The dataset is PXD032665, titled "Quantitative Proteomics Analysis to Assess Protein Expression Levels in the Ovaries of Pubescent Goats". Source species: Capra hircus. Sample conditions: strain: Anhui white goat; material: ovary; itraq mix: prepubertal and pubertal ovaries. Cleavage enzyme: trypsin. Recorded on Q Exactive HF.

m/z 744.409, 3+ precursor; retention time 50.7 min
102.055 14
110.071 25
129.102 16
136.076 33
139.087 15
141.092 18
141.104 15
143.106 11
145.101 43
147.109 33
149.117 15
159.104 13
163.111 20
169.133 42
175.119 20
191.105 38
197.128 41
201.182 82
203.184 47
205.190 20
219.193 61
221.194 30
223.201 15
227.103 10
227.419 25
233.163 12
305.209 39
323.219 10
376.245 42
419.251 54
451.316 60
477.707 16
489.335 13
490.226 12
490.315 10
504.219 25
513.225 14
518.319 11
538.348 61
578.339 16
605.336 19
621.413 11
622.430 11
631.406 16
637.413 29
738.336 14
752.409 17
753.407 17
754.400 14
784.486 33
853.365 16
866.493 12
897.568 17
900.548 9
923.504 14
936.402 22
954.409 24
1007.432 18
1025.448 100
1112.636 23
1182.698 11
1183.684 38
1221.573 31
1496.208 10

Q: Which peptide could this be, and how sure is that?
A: [iTRAQ8plex]-C[Carbamidomethyl]GSEDTAPVIIFVSK[iTRAQ8plex] (prob. 99%)

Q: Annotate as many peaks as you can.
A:
ion	m/z
y1	451.32
y2	538.35
y3	637.41
y4	784.49
y5	897.57
b4	738.34
b5	853.37
b6	954.41
b7	1025.45
b9	1221.57
b6-H2O	936.40
b7-H2O	1007.43
imm E	102.06

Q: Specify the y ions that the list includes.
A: y1, y2, y3, y4 and y5.

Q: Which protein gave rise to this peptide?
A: Elongation factor-like GTPase 1 (EFL1, A0A452DMW8), residues 402 to 416 (not unique: other genes encoding it, 1).

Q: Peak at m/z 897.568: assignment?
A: The ion at m/z 897.568 is y5, corresponding to the last 5 residues (IFVSK), charge 1+.

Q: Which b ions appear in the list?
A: b4, b5, b6, b7 and b9.